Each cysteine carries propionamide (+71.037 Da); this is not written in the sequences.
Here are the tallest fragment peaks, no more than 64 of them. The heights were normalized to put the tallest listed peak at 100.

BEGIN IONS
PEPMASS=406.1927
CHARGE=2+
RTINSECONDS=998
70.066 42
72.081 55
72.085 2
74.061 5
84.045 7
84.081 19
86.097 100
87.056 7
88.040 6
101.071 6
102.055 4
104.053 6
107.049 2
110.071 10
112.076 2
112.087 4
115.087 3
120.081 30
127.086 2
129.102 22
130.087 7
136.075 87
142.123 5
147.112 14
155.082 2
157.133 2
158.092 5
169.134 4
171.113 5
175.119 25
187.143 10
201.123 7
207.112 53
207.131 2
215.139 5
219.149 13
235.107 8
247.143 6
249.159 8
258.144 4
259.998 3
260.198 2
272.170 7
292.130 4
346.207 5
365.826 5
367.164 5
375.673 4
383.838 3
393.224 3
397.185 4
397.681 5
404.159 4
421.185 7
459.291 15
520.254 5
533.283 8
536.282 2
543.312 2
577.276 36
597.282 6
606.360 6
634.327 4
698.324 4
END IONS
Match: AYGVMDR
Est. probability: 90%
Chemical formula: C34H54N10O11S
Theoretical neutral mass: 810.3694 Da
Precursor error: +1.8 ppm
Share of listed intensity explained: 42%
Cleavages seen: 4 of 6
Precursor neutral mass: 810.371 Da
Order not fixed by the main ion series: A1-Y2, M5-D6
Assignments:
imm(V): 72.081
imm(D): 88.040
imm(M): 104.053
imm(R-NH3): 112.087
imm(Y): 136.075
y(1)-NH3: 158.092
y(1): 175.119
a(2): 207.112
b(2): 235.107
b(3): 292.130
prec-H2O²⁺: 397.185
prec-NH3²⁺: 397.681
y(3)-NH3: 404.159
y(3): 421.185
y(4): 520.254
y(5): 577.276

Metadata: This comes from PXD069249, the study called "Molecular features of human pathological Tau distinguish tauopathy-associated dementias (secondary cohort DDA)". Organism: Homo sapiens. Sample details: material: brain tissue, Brodmann area 39; extract: sarkosyl-insoluble fraction; clinical group: Pick's disease. Proteins were proteolysed with trypsin. How were the spectra acquired? On Q Exactive HF, using HCD.